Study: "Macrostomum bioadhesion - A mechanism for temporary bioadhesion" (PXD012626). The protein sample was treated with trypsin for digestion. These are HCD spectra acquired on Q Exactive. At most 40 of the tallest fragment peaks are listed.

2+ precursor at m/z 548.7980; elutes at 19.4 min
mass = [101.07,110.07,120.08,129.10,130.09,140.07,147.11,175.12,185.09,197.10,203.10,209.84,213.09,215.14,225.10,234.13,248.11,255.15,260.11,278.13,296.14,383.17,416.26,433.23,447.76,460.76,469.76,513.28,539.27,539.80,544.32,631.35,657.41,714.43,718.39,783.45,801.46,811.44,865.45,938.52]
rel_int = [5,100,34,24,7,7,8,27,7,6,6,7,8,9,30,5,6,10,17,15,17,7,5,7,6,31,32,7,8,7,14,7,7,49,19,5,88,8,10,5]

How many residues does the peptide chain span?
Length: 10 residues.

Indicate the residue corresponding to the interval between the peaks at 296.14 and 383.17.
The match is serine (S): gap 87.03, residue mass 87.03.

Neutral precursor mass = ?
By the relation M = (m/z − 1.00728) × 2, M is 1095.581 Da.

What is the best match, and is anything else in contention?
ASHSGIQQIR, high, 99%

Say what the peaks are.
110.07: imm H | 801.46: y7+ | 714.43: y6+ | 469.76: y8++ | 460.76: y8-H2O++ | 225.10: SH internal | 175.12: y1+ | 296.14: b3+ | 278.13: b3-H2O+ | 544.32: y4+ | 513.28: y9++ | 657.41: y5+ | 539.80: precursor-H2O++ | 383.17: b4+ | 197.10: SH-CO internal | 101.07: imm Q | 783.45: y7-H2O+ | 938.52: y8+ | 416.26: y3+

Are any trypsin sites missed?
No site was missed.